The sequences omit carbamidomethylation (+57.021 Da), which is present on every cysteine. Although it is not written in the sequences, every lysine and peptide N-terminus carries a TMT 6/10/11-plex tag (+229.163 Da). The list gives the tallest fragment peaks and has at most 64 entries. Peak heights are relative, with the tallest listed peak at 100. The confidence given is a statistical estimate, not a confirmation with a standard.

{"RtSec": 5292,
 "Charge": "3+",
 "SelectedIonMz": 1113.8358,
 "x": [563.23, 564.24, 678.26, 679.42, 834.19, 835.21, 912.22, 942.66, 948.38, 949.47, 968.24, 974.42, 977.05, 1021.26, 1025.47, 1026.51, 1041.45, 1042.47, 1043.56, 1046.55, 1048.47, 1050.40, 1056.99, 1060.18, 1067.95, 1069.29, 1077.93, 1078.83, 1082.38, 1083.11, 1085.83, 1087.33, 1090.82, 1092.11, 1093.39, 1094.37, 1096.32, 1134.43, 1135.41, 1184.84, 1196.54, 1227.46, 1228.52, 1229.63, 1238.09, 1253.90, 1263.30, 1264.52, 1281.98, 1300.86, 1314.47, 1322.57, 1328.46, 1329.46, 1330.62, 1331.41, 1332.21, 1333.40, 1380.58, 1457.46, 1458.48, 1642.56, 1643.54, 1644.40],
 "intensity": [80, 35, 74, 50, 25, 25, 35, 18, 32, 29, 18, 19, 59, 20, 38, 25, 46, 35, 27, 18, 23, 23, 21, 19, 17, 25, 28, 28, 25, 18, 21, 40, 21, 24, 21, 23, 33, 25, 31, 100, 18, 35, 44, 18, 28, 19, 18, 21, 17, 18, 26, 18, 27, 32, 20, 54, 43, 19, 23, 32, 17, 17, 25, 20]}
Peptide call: NPWGEVEWTGAWSDGSSEWN(+0.98)GVDPYQR (prob. 0.55); or NPWGEVEWTGAWSDGSSEWNGVDPYQR isolated at M+1 (prob. 0.15); or N(+0.98)PWGEVEWTGAWSDGSSEWNGVDPYQR (prob. 0.10)
Fragment assignments under the best match:
y4+: 563.23
y4+ 13C: 564.24
y5+: 678.26
y16++ or b15-H2O++: 942.66
b7+: 1041.45
b7+ 13C: 1042.47
y19++: 1056.99
y9+: 1135.41
b8+: 1227.46
y10+: 1264.52
b21++: 1281.98
b22-H2O++: 1322.57
y23++ or b9+: 1328.46
b22++: 1331.41

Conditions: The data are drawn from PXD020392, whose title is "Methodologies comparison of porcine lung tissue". Taxon: Sus scrofa domesticus. Recorded for this sample: material: lung tissue; tmt mix: control and hydrogen sulfide inhalation lung samples; fraction: fraction 4. Digest: trypsin. These are CID spectra acquired on Orbitrap Fusion Lumos. Low-resolution MS/MS; allow 0.5 m/z on fragment masses.